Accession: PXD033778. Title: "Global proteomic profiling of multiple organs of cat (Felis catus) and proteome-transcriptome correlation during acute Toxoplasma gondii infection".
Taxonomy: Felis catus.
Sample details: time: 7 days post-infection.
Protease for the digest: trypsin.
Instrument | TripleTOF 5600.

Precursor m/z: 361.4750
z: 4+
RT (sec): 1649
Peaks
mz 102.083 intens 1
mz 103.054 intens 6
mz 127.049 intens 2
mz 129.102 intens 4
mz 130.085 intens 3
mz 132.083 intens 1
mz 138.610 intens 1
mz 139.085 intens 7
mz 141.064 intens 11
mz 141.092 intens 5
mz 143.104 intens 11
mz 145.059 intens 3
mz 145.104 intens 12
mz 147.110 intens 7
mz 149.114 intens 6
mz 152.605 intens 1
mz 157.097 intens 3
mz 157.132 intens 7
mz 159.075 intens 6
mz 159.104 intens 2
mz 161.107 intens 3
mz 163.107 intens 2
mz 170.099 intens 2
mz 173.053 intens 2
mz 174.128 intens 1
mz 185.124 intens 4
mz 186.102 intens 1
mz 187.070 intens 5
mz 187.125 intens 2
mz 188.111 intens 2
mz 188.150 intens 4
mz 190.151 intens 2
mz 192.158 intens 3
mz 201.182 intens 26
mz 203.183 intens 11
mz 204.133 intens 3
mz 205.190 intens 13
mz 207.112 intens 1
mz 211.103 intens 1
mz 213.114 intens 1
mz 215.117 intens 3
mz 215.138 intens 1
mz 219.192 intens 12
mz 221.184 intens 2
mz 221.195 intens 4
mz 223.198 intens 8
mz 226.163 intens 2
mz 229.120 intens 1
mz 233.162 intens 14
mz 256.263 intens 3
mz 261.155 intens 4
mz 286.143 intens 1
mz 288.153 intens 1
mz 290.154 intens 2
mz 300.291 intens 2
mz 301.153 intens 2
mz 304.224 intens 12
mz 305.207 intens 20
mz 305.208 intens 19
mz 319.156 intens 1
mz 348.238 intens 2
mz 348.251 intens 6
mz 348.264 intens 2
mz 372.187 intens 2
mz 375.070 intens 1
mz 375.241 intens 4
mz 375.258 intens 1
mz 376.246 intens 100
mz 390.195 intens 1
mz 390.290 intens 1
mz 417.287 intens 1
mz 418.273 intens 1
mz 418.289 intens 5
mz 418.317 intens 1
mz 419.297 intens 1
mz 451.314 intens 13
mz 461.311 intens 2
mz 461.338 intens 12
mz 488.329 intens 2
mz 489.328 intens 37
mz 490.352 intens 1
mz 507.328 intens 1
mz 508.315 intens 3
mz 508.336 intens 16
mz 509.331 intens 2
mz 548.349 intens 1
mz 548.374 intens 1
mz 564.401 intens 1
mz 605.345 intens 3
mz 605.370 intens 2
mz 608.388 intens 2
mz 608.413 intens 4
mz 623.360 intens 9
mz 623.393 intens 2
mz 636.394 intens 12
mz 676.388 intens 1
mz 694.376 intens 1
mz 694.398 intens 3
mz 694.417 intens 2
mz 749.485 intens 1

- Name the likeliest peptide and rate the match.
  (itraq8)-AIFLADGK(itraq8)
Match probability: 99%

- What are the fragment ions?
  y1(2+) = 226.163 | cleaved tag = 305.208 | a1 = 348.251 | b1 = 376.246 | y1 = 451.314 | a2 = 461.338 | b2 = 489.328 | y2 = 508.336 | y3-18 = 605.345 | y3 = 623.360 | b3 = 636.394 | y4-18 = 676.388 | y4 = 694.398 | b4 = 749.485

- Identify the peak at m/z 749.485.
  Peak m/z 749.485 -> b4: the first 4 residues (AIFL), charge 1+.